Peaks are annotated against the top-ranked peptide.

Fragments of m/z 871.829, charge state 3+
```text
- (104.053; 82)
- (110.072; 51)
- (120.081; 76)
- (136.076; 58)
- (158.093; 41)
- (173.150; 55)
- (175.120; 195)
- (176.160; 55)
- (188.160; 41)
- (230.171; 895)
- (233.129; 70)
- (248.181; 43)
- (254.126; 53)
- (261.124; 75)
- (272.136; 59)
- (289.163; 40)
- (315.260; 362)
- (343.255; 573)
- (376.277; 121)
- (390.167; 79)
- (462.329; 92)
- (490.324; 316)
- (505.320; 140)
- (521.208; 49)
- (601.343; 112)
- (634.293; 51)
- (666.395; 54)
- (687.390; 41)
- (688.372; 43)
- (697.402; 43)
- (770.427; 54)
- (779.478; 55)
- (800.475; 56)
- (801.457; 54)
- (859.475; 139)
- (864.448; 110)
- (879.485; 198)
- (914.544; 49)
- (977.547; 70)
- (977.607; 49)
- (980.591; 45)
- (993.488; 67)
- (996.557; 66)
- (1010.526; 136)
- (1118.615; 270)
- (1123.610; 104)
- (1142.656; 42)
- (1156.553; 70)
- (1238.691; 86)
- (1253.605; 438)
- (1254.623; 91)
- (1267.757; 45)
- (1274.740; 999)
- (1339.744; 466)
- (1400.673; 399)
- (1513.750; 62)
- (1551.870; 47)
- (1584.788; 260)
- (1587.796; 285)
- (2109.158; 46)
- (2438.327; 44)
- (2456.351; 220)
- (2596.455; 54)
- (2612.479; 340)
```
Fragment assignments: 104.053 is immonium M | 230.171 is intact tag | 254.126 is b2-NH3 | 376.277 is y1 | 505.320 is y2 | 697.402 is b6 | 770.427 is internal-PAEK[TMT6plex]D | 977.607 is y4 | 980.591 is b9 | 1274.740 is y7 | 1339.744 is b12 | 2109.158 is b17
Best match: NRELAILLGMLDPAEK[TMT6plex]DEK[TMT6plex] (0.85)
Chemical formula: C109[13C]8H199N27[15N]2O35S
Cleavages seen: 6 of 18
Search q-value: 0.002
Neutral mass: 2612.465 Da

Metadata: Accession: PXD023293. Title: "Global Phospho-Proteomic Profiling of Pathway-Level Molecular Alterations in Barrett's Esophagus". This one is from Homo sapiens. The sample: material: esophageal biopsy; multiplexed: Barrett's esophagus, paired adjacent normal and non-Barrett's control biopsies. Proteolysis was carried out with trypsin. MS used: Q Exactive HF-X. The software merged each recognised isotope cluster into one peak at charge 1.